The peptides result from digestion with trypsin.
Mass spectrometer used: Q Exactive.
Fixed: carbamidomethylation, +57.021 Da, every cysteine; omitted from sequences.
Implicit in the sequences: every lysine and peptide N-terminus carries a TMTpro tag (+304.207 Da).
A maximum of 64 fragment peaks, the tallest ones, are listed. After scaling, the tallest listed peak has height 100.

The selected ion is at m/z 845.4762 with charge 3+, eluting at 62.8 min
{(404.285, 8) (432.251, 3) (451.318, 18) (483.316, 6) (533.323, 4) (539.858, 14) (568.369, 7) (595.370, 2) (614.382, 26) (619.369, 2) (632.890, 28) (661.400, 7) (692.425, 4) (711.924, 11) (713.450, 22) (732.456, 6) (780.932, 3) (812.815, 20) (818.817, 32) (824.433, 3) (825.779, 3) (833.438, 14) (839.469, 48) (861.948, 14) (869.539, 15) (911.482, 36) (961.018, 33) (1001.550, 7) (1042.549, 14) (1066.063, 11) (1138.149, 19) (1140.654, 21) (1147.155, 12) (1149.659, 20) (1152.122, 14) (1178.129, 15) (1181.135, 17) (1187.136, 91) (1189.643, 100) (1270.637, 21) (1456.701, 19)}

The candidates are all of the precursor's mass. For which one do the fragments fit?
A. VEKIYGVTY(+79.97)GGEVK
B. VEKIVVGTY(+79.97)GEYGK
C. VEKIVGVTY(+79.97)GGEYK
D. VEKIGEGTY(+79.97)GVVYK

(D)

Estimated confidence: near certain, 99%
Explained peaks: 404.285 (b1), 451.318 (y1), 483.316 (b3^2+), 533.323 (b2), 539.858 (b4^2+), 568.369 (b5^2+), 614.382 (y2), 632.890 (b6^2+), 661.400 (b7^2+), 711.924 (b8^2+), 713.450 (y3), 732.456 (int EKIG), 812.815 (precursor-98^3+), 824.433 (b9-18^2+), 833.438 (b9^2+), 839.469 (precursor-18^3+), 861.948 (b10^2+), 869.539 (y5), 911.482 (b11^2+), 961.018 (b12^2+), 1001.550 (y12^2+), 1042.549 (b13^2+), 1066.063 (y13^2+), 1270.637 (y8), 1456.701 (y10)